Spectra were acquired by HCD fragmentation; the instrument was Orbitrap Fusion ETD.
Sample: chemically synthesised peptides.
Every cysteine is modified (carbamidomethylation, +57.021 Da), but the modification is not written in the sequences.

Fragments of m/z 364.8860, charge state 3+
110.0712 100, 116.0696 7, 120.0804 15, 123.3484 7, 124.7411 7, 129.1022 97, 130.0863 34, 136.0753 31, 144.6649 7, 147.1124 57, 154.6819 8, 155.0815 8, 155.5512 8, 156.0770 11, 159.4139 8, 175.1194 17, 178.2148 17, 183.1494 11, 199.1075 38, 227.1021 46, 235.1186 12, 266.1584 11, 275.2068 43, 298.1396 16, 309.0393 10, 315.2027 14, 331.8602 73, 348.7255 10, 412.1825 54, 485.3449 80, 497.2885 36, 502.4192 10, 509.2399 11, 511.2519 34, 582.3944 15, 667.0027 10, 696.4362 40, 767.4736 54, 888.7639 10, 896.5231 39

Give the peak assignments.
y1: 147.11
y2: 275.21
y4: 485.34
y5: 582.39
y7: 696.44
y7^2+: 348.73
y8: 767.47
y9: 896.52
y10^2+: 497.29
y10^3+: 331.86
b6: 511.25
y1-18: 129.10
y1-17: 130.09
internal-PEA: 298.14
internal-PEAGG: 412.18
internal-PEAGGP: 509.24

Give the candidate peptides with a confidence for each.
VPEAGGPPIKK, 99%